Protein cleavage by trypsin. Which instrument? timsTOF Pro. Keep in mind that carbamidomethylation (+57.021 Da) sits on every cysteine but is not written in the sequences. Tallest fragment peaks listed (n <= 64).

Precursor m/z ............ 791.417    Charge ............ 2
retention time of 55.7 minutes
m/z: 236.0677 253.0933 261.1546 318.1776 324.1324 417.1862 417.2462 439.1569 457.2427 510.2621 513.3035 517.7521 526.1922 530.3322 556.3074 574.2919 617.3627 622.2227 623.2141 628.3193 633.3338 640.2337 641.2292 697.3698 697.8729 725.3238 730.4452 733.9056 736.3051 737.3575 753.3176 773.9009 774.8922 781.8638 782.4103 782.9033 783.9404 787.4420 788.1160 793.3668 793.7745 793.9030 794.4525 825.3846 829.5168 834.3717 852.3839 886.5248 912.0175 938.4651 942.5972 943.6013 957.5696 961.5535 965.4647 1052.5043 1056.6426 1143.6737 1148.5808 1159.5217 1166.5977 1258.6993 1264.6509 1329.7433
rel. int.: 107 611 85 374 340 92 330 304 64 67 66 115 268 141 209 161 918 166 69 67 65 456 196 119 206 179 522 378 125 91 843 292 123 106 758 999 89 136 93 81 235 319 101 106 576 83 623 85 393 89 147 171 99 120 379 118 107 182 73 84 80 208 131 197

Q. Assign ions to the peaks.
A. 261.1546 y2, 318.1776 y3, 417.2462 y4, 530.3322 y5, 617.3627 y6, 730.4452 y7, 829.5168 y8, 942.5972 y9, 1056.6426 y10, 1143.6737 y11, 1258.6993 y12, 1329.7433 y13, 733.9056 y14 2+, 253.0933 b2, 324.1324 b3, 439.1569 b4, 526.1922 b5, 640.2337 b6, 753.3176 b7, 852.3839 b8, 965.4647 b9, 1052.5043 b10, 1264.6509 b12, 513.3035 y5-NH3, 622.2227 b6-H2O, 623.2141 b6-NH3, 834.3717 b8-H2O, 517.7521 b10-H2O 2+, 574.2919 b11-H2O 2+, 725.3238 a7, 782.4103 precursor-H2O 2+, 782.9033 precursor-NH3 2+, 943.6013 y9 M+1

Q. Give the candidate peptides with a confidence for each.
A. DHADSNIVISLVGNK (prob. 99%)

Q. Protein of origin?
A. Uncharacterized protein (BJG266_LOCUS1833, A0A818FLV9, Adineta steineri), residues 110 to 124.

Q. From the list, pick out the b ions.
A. b2, b3, b4, b5, b6, b7, b8, b9, b10 and b12.